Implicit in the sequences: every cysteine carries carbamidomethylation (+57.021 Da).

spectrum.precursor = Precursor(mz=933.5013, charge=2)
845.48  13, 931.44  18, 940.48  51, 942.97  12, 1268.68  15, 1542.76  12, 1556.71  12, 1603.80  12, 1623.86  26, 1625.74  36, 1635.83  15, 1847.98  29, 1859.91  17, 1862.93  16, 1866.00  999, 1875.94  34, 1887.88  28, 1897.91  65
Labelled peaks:
- 845.48: y8
- 1623.86: y16
- 1866.00: precursor
What it could be:
1. ELPTLSPAPDTGLSPSKR (confidence 60%)
Precursor neutral mass: 1864.988 Da

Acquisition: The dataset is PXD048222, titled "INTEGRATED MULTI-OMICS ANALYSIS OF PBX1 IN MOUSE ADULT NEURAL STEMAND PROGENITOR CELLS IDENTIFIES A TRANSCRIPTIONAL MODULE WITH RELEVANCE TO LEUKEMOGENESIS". Species sampled: Mus musculus. The peptides come from proteins digested with trypsin. The mass spectrometer used for acquisition was timsTOF Pro 2. Peaks come from MaxQuant's processed lists, in which most multiply charged fragments are given as 1+.